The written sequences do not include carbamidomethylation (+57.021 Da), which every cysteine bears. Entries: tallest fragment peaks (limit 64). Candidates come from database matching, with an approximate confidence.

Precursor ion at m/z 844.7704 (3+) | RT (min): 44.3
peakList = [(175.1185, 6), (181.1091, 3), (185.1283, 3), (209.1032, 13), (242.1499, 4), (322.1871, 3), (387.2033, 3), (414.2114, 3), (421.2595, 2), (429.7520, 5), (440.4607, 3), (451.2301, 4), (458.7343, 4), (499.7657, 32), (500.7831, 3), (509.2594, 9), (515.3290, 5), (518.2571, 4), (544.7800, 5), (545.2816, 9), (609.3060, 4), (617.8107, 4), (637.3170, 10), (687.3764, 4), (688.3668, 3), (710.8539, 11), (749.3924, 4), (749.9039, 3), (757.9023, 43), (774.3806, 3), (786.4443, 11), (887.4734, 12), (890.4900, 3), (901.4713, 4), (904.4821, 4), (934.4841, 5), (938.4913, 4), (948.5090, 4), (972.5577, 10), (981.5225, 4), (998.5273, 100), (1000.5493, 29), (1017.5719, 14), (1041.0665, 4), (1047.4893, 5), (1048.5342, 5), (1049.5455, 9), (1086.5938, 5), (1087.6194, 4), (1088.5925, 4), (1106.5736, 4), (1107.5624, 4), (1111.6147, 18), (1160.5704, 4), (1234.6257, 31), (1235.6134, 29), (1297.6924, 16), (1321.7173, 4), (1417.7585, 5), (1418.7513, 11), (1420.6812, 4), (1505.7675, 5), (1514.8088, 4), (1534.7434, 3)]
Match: HALEWPSLTAQWLPDVTRPEGK isolated at M+1
Chance of being right: 0.85
Lower-ranked matches: HALEWPSLTAQ(deam)WLPDVTRPEGK 0.05
Molecular formula: C116H175N31O33 | Monoisotopic mass: 2530.2969 Da | Explained intensity: 53% | Taxon: Homo sapiens | Residues whose order the peaks leave open: H1-A2, P6-L8, T17-K22
Annotated peaks (best match): 687.38 y6, 786.44 y7, 901.47 y8, 998.53 y9, 499.77 y9 2+, 1111.61 y10, 1297.69 y11, 209.10 b2, 322.19 b3, 451.23 b4, 637.32 b5, 934.48 b8, 518.26 b9 2+, 1106.57 b10, 1234.63 b11, 617.81 b11 2+, 1420.68 b12, 710.85 b12 2+, 458.73 b8-H2O 2+, 509.26 b9-H2O 2+, 544.78 b10-H2O 2+, 609.31 b11-NH3 2+, 181.11 a2, 185.13 internal AL, 545.28 b10-H2O 2+ 13C

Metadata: This sample is of Homo sapiens origin. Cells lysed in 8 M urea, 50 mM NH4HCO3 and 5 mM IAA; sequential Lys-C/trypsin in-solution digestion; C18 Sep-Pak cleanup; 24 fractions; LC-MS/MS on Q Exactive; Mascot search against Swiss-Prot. Dissociation method: HCD.